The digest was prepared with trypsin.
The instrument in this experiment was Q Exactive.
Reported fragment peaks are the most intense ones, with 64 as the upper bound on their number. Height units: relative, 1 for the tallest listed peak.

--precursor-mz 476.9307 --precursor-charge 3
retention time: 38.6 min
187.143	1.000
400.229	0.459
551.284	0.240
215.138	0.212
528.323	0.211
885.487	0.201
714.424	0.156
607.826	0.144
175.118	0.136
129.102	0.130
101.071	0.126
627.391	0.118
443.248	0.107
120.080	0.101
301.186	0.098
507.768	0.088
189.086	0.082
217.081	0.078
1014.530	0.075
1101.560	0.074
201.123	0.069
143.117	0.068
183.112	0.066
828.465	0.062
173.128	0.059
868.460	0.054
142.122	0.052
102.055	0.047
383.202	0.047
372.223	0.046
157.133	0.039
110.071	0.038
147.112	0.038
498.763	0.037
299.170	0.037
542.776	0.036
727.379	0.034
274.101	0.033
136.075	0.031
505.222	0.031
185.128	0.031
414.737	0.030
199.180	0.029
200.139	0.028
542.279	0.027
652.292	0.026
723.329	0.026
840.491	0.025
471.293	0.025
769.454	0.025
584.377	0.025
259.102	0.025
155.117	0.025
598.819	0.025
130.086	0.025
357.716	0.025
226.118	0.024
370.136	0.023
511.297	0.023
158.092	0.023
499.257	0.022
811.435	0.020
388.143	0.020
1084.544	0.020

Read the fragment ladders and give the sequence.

The precursor appears at m/z 476.9307 with charge 3+; its neutral mass is 1427.770 Da.

y ladder from the C-terminus, baseline water + proton = 19.018:
y1 175.118: +156.100 = R
y3 400.229: +225.111 = a mass that would fit P + Q
y4 528.323: +128.094 = K
y5 627.391: +99.068 = V
y6 714.424: +87.033 = S
y7 828.465: +114.041 = N
y8 885.487: +57.022 = G
y9 1014.530: +129.043 = E
y10 1101.560: +87.030 = S
How far from the last y ion to MH+? 327.22 = an unassigned stretch

Putting the steps together: (327.22 Da)SEGNSVK(225.111 Da)R. This is not a full sequence.

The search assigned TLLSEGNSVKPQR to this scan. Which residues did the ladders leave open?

TLL weighs 327.216, for the gap of 327.22.
PQ weighs 225.111, for the gap of 225.111.
Whole peptide: calculated 1427.773 Da, measured 1427.770.

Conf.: 99%
Identified fragments:
* 101.071 = imm(Q)
* 102.055 = imm(E)
* 158.092 = y1-NH3
* 173.128 = LS-CO internal
* 175.118 = y1
* 183.112 = LS-H2O internal
* 187.143 = a2
* 189.086 = SE-CO internal
* 201.123 = LS internal
* 215.138 = b2
* 217.081 = SE internal
* 226.118 = PQ internal
* 259.102 = GNS internal
* 274.101 = SEG internal
* 357.716 = y6^2
* 383.202 = y3-NH3
* 388.143 = SEGN internal
* 400.229 = y3
* 414.737 = y7^2
* 443.248 = y8^2
* 498.763 = y9-H2O^2
* 499.257 = y9-NH3^2
* 507.768 = y9^2
* 511.297 = y4-NH3
* 528.323 = y4
* 542.279 = y10-H2O^2
* 542.776 = y10-NH3^2
* 551.284 = y10^2
* 598.819 = y11-H2O^2
* 607.826 = y11^2
* 627.391 = y5
* 714.424 = y6
* 811.435 = y7-NH3
* 828.465 = y7
* 868.460 = y8-NH3
* 885.487 = y8
* 1014.530 = y9
* 1084.544 = y10-NH3
* 1101.560 = y10
Probable second peptide in the scan: IANAIVAPGK (2+), giving y1 147.112, b2 185.128, b3 299.170, y3 301.186, y4 372.223, y5 471.293, y6 584.377, y8 769.454, y9 840.491